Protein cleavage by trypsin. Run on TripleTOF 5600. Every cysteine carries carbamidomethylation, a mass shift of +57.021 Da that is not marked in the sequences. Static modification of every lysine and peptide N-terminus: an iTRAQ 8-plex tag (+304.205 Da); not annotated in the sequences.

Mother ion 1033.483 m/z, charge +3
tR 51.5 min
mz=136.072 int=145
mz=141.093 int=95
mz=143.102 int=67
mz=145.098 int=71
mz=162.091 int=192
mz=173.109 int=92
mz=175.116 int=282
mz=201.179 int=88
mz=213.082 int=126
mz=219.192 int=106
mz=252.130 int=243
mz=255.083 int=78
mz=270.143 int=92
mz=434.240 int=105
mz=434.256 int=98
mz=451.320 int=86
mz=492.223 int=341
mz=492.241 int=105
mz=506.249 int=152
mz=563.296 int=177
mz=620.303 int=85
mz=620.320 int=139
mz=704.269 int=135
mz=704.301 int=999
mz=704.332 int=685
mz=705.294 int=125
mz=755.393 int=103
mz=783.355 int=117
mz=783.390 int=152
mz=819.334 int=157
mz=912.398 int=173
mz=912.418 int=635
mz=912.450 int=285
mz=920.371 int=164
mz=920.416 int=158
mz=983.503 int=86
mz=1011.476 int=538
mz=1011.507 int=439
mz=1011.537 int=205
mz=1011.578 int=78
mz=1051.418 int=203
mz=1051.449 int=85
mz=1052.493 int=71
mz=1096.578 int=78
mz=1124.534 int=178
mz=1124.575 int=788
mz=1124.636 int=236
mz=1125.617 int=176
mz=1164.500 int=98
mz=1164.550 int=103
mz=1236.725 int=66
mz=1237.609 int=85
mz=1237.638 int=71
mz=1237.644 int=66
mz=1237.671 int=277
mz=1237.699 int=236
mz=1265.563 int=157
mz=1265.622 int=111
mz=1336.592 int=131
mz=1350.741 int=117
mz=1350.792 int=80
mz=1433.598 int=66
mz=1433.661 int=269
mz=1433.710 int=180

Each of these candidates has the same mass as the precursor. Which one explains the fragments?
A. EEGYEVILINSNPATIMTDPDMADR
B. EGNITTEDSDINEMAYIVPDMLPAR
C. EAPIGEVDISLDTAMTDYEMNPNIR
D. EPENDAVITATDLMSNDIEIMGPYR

Choice A, EEGYEVILINSNPATIMTDPDMADR. Count the b and y ions that match: 19 for A, 4 for B, 2 for C and 2 for D.

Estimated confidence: confident, 99%
Ions assigned:
y1	175.116
internal PAT	270.143
b1	434.256
y4	492.223
b2	563.296
b3	620.320
y6	704.301
b4	783.390
y7	819.334
b5	912.418
y8	920.371
a6	983.503
b6	1011.507
y9	1051.418
a7	1096.578
b7	1124.575
y10	1164.500
b8	1237.671
y11	1265.563
y12	1336.592
b9	1350.741
y13	1433.661